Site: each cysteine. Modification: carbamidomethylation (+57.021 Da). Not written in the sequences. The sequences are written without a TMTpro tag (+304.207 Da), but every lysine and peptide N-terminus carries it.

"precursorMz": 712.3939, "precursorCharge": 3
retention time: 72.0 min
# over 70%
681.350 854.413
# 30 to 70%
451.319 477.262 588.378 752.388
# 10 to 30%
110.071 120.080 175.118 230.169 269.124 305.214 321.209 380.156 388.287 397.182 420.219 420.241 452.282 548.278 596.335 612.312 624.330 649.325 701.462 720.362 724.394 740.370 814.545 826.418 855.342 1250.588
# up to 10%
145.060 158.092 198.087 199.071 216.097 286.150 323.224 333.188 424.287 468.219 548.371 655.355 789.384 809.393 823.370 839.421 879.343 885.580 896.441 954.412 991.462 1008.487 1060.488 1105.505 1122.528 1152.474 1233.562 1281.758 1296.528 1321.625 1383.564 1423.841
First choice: FCAGNPGNQALLHK
Match confidence: very strong, 99%
Mods: only the fixed ones
Calculated mass: 2134.1603 Da
Error: -0.2 ppm
Intensity explained: 48%
Backbone bonds with an ion: 11 of 13
Protein match: Inositol 1,4,5-trisphosphate-gated calcium channel ITPR3 (Itpr3, P70227)
Species: Mus musculus
Measured neutral mass: 2134.160 Da
Peak annotations: 854.41 b5 | 588.38 y2 | 451.32 y1 | 740.37 b4 | 701.46 y3 | 305.21 whole tag | 612.31 b2 | 452.28 b1 | 269.12 int. GNP | 110.07 H immonium | 120.08 F immonium | 826.42 a5 | 1250.59 b9 | 397.18 int. PGNQ | 814.55 y4 | 1122.53 b8 | 468.22 int. PGNQA | 1233.56 b9-NH3 | 991.46 b7-NH3 | 1321.63 b10 | 1105.51 b8-NH3 | 1008.49 b7 | 424.29 a1 | 885.58 y5 | 655.36 a3 | 1281.76 y9

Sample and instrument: Taxonomy: Mus musculus. Sample conditions: material: chondrocytes; extract: total protein (unenriched); fraction: 03. Digest: trypsin. The instrument was Orbitrap Fusion Lumos.